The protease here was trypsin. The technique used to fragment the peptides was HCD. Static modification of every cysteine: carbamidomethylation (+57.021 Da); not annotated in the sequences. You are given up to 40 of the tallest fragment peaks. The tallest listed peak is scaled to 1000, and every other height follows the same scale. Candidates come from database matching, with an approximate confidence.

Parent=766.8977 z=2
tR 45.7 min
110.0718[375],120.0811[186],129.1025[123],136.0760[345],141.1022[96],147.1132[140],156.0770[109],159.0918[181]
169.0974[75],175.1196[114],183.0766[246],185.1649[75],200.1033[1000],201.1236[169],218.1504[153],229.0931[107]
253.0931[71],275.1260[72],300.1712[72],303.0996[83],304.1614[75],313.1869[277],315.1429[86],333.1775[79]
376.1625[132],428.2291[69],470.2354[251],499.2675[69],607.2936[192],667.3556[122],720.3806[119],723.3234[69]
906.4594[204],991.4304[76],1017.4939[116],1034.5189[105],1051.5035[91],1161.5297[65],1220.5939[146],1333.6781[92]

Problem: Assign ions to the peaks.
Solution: y1 (147.1132); y2 (218.1504); y3 (333.1775); y4 (470.2354); y5 (607.2936); y6 (720.3806); y7 (906.4594); y8 (1034.5189); y9 (1220.5939); y10 (1333.6781); b2 (200.1033); b3 (313.1869); b4 (499.2675); y1-H2O (129.1025); y2-NH3 (201.1236); y8-NH3 (1017.4939); b2-NH3 (183.0766); internal HD (253.0931); internal HH (275.1260); internal LW (300.1712); internal WQ (315.1429); internal QLW (428.2291); Imm-H (110.0718); Imm-W (159.0918)

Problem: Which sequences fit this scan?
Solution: AQLWQWLHHDAK
Probability correct: 90%

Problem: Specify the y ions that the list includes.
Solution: y1, y2, y3, y4, y5, y6, y7, y8, y9 and y10.

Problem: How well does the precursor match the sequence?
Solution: The theoretical m/z is 766.8915, which gives an error of +8.1 ppm.

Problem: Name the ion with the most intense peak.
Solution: At m/z 200.1033 the ion is b2, which denotes the first 2 residues (AQ), charge 1+.

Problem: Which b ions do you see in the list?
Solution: b2, b3 and b4.